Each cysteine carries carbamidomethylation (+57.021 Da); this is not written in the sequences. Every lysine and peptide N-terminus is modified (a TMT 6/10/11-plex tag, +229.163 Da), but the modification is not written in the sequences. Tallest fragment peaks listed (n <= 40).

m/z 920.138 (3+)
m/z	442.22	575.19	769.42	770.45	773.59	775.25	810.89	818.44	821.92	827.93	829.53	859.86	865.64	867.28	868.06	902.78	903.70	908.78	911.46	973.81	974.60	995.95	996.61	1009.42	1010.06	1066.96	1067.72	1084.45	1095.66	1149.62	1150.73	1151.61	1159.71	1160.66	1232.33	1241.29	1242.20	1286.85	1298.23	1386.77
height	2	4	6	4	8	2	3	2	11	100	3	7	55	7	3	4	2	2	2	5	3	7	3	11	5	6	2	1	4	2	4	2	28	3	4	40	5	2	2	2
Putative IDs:
1. TPQNVPYQDLPHLVNADGQYLF [possible]
Observed mass: 2757.392 Da
Fragment matches: y3+ = 442.22, y15++ = 865.64, b5+ = 769.42, b13++ = 867.28, b15++ = 973.81, y9-NH3+ or b16++ = 1009.42

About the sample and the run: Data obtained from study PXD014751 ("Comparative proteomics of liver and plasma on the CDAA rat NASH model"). The material is from Rattus norvegicus. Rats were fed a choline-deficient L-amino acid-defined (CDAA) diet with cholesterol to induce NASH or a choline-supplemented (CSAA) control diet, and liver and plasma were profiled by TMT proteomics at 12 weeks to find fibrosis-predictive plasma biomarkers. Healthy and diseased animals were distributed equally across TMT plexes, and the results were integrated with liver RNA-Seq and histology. Experimental condition: strain: Han Wistar (RjHan:WI); time: 12 weeks on diet; diet: CDAA and CSAA animals mixed in one TMT plex. Protein digestion was performed with trypsin. The measurements used Orbitrap Fusion Lumos as the mass spectrometer and CID for fragmentation. Fragment m/z values are accurate only to about 0.5.